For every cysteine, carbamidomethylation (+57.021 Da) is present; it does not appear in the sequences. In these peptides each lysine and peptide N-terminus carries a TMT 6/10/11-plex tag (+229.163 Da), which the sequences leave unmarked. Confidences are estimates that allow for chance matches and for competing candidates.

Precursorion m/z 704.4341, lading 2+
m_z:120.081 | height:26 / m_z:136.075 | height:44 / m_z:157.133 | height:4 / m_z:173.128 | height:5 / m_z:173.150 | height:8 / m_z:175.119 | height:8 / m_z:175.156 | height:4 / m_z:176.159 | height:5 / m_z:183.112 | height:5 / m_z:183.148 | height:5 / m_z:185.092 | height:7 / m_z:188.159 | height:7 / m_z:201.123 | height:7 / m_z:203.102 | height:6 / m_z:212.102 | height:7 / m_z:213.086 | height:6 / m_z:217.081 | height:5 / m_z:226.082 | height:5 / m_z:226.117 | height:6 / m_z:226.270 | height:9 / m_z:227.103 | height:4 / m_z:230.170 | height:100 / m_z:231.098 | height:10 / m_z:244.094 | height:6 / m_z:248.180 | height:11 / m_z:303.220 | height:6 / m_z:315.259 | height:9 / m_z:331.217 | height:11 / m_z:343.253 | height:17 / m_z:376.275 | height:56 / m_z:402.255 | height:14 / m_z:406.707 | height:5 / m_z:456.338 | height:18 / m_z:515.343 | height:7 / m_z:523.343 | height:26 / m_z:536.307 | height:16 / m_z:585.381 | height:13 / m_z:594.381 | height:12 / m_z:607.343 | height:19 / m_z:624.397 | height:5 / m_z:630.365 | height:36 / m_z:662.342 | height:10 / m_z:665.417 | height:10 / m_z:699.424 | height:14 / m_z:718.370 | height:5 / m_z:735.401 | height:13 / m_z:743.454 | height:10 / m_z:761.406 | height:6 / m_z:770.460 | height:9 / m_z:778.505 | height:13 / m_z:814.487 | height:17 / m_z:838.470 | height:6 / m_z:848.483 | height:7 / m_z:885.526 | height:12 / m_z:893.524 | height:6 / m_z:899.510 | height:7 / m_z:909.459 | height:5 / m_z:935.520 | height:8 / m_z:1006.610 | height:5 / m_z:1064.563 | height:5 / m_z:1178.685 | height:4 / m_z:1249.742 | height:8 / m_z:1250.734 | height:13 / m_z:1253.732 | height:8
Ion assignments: {"y1": 376.275, "y2": 523.343, "y3": 594.381, "y4": 665.417, "y5": 778.505, "y6": 893.524, "y7": 1006.610, "b1": 331.217, "b2": 402.255, "b3": 515.343, "b4": 630.365, "b5": 743.454, "b6": 814.487, "b7": 885.526, "a1": 303.220, "imm. F": 120.081, "whole tag": 230.170}
Best hit: TALDLAAFK (confidence 99%)
Calculated mass: 1406.8539 Da | Intensity explained: 47% | Cleavages seen: 8 of 8 | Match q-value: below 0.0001 | Source protein: Serine/threonine-protein phosphatase 6 regulatory ankyrin repeat subunit B (ANKRD44, Q8N8A2) | Neutral mass: 1406.854 Da | Order not shown by the fragments: none

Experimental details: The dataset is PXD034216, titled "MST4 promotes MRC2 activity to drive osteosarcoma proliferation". The specimen is from Homo sapiens. Experimental condition: strain: SaOS-2; material: osteosarcoma cells; tmt mix: MST4 overexpression and empty vector control, three replicates each. Enzyme: trypsin. How were the spectra acquired? On Orbitrap Fusion, using HCD.